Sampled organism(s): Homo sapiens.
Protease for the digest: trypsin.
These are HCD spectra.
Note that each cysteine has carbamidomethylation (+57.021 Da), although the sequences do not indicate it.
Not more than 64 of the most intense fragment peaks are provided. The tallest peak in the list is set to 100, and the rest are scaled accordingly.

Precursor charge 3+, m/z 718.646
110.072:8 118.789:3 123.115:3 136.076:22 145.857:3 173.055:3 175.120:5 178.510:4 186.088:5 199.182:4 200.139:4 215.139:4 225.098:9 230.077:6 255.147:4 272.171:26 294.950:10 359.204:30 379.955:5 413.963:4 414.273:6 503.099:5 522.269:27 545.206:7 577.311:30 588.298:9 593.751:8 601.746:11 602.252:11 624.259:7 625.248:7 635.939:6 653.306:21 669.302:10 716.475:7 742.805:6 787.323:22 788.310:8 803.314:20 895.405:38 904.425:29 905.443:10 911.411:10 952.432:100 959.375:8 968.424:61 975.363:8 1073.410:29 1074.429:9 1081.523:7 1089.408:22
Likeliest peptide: HSMGPGGYGDNLGGGQM(ox)YSPR
Confidence: weak
Could also be: HSM(ox)GPGGYGDNLGGGQMYSPR [weak]
Positional isomers that this scan does not fully resolve.
Source protein: Pre-B-cell leukemia transcription factor 2 (PBX2, P40425) | Organism: Homo sapiens | Precursor neutral mass: 2152.916 Da
Ion assignments, taking the likeliest candidate:
110.072 8 imm(H)
118.789 3 n/a
123.115 3 n/a
136.076 22 imm(Y)
145.857 3 n/a
173.055 3 internal GD
175.120 5 y1
178.510 4 n/a
186.088 5 internal GQ
199.182 4 n/a
200.139 4 n/a
215.139 4 n/a
225.098 9 b2
230.077 6 internal DN
255.147 4 y2-NH3
272.171 26 y2
294.950 10 n/a
359.204 30 y3
379.955 5 n/a
413.963 4 n/a
414.273 6 n/a
503.099 5 n/a
522.269 27 y4
545.206 7 n/a
577.311 30 n/a
588.298 9 n/a
593.751 8 b12++
601.746 11 n/a
602.252 11 n/a
624.259 7 b7
625.248 7 n/a
635.939 6 n/a
653.306 21 n/a
669.302 10 y5
716.475 7 n/a
742.805 6 n/a
787.323 22 b8
788.310 8 n/a
803.314 20 n/a
895.405 38 n/a
904.425 29 y9-CH4SO
905.443 10 n/a
911.411 10 y8
952.432 100 n/a
959.375 8 b10
968.424 61 y9
975.363 8 n/a
1073.410 29 b11
1074.429 9 n/a
1081.523 7 y10
1089.408 22 n/a